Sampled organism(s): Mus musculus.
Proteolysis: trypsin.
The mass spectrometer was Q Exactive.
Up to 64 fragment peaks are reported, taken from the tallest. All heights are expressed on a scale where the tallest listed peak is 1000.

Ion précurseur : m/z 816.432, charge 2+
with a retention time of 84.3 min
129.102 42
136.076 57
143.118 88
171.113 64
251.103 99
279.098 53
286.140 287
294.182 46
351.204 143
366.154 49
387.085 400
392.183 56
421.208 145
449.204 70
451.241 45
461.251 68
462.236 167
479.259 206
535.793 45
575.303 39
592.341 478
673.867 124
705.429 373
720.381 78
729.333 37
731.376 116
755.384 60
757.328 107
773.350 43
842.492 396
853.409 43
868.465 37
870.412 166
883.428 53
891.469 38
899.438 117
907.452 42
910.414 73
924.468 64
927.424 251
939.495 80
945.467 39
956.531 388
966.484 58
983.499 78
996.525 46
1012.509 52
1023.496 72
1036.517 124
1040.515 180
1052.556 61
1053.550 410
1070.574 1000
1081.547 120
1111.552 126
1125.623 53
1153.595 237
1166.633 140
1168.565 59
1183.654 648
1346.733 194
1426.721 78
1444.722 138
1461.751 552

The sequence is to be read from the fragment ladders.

Taking the precursor at m/z 816.432 with its charge of 2+, we get a neutral mass of 1630.849 Da.

In the y series, reading runs from the C-terminus and begins at water plus a proton (19.018):
y2 294.182: +275.164 = a mass that would fit F + K
y3 351.204: +57.022 = G
y4 479.259: +128.055 = Q
y5 592.341: +113.082 = L/I
y6 705.429: +113.088 = L/I
y7 842.492: +137.063 = H
y8 956.531: +114.039 = N
y9 1070.574: +114.043 = N
y10 1183.654: +113.080 = L/I
y11 1346.733: +163.079 = Y
y12 1461.751: +115.018 = D
Going from the last y ion to the whole peptide (MH+): 170.11 = a mass that would fit A + V, or G + L/I

b ladder, read from the N-terminal end, beginning with a proton (1.007):
b2 171.113: +170.106 = a mass that would fit A + V, or G + L/I
b3 286.140: +115.027 = D
b4 449.204: +163.064 = Y
b? 927.424: +478.220 = a stretch of undetermined residues
b? 1040.515: +113.091 = L/I
b? 1153.595: +113.080 = L/I

The steps fix (170.106 Da)DYLNNHLLQG(275.164 Da), where a mass stands for residues that they leave open. Any L could be I.

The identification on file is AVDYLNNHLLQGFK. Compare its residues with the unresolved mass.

- AV: calculated 170.106, observed 170.106
- FK: calculated 275.163, observed 275.164
Its calculated mass is 1630.847 Da, and the precursor gives 1630.849.

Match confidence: 0.99
Peak annotations: 1070.574 (y9) | 1183.654 (y10) | 1461.751 (y12) | 592.341 (y5) | 1053.550 (y9-NH3) | 842.492 (y7) | 956.531 (y8) | 705.429 (y6) | 286.140 (b3) | 927.424 (b8) | 1153.595 (b10) | 479.259 (y4) | 1346.733 (y11) | 1040.515 (b9) | 462.236 (y4-NH3) | 421.208 (a4) | 351.204 (y3) | 1166.633 (y10-NH3) | 1444.722 (y12-NH3) | 673.867 (y11^2) | 899.438 (a8) | 731.376 (y12^2) | 251.103 (internal DY-CO) | 143.118 (a2) | 939.495 (y8-NH3) | 910.414 (b8-NH3) | 1023.496 (b9-NH3) | 449.204 (b4) | 461.251 (y4-H2O) | 171.113 (b2) | 136.076 (imm Y) | 392.183 (internal DYL) | 279.098 (internal DY) | 366.154 (internal NNH) | 294.182 (y2) | 535.793 (y9^2) | 773.350 (b7-NH3) | 129.102 (y1-H2O)